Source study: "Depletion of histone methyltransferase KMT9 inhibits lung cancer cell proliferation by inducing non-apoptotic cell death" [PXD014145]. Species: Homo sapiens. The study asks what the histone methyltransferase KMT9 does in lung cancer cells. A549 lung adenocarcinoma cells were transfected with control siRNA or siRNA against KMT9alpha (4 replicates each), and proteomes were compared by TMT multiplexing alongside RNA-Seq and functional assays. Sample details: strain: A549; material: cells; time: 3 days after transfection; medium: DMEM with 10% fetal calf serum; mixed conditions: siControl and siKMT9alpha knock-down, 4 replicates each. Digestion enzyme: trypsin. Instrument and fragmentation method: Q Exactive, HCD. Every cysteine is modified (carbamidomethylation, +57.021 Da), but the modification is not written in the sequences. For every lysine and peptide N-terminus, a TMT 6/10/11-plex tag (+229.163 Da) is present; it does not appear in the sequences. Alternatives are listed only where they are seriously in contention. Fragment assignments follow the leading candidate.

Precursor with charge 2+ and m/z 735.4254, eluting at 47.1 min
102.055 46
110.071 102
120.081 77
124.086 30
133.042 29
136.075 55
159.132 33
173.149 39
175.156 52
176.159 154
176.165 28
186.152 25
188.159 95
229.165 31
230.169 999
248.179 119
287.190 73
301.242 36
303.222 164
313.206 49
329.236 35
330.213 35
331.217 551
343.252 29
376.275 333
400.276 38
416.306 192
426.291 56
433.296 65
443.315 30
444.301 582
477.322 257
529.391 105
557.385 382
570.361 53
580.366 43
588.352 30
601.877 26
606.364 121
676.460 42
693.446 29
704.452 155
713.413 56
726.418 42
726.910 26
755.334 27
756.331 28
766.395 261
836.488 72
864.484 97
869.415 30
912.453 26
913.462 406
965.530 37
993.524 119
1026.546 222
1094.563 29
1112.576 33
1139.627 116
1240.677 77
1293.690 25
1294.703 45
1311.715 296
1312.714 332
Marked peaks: 376.275 y(1) +K; 477.322 y(2) +T; 606.364 y(3) +E; 766.395 y(4) +C; 913.462 y(5) +F; 1026.546 y(6) +I; 1139.627 y(7) +I; 331.217 b(1) +T; 444.301 b(2) +I; 557.385 b(3) +I; 704.452 b(4) +F; 864.484 b(5) +C; 993.524 b(6) +E; 1094.563 b(7) +T; 588.352 y(3)-H2O; 426.291 b(2)-H2O; 303.222 a(1); 416.306 a(2); 529.391 a(3); 676.460 a(4); 836.488 a(5); 965.530 a(6); 726.418 prec-H2O 2+; 726.910 prec-NH3 2+; 102.055 immonium E; 120.081 immonium F; 133.042 immonium C(cam); 230.169 tag ion
Peptide: TIIFCETK (high)
Modifications: only the fixed ones
Elemental formula: C61[13C]8H114N12[15N]2O18S
Error: -0.2 ppm
Bonds covered: 7 of 7
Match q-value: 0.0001
Species: Homo sapiens
Precursor neutral mass: 1468.836 Da
Residues whose order the peaks leave open: none